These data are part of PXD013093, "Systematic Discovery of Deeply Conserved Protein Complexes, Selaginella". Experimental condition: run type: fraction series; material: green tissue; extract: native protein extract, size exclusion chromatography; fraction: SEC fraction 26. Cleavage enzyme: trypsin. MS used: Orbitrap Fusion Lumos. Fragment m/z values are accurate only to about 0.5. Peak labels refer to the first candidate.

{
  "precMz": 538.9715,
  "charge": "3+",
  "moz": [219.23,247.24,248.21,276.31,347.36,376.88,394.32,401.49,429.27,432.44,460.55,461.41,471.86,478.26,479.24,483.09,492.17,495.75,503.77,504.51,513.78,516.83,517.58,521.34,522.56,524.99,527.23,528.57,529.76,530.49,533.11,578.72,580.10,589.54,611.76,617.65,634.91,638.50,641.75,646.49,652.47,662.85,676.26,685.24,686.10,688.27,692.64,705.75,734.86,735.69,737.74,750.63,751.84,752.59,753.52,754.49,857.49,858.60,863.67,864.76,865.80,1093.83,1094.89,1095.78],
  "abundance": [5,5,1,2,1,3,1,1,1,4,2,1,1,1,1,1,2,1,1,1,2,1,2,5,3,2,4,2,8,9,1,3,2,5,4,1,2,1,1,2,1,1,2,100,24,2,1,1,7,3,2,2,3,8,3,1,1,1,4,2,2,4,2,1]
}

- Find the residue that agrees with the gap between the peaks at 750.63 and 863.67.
  Subtraction gives 113.04, which matches the residue mass of leucine or isoleucine (L/I) (113.08).

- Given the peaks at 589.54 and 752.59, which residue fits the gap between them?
  A gap of 163.05 fits tyrosine (Y), residue mass 163.06.

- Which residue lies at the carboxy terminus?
  Residue: lysine (K).

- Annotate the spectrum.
  589.54 is y5+, 752.59 is y6+, 376.88 is y6++, 1093.83 is y9+, 611.76 is y10++, 685.24 is y11++, 247.24 is b2+, 750.63 is b6+, 863.67 is b7+, 432.44 is b7++, 578.72 is b9++, 219.23 is a2+, 753.52 is y6+ iso1, 864.76 is b7+ iso1, 1094.89 is y9+ iso1

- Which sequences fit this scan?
  FVFKPMLYELLSK - 0.99

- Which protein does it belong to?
  demethylphylloquinone reductase (SELMODRAFT_178273, D8SB41), residues 131 to 143; number of other genes with the same peptide: 1.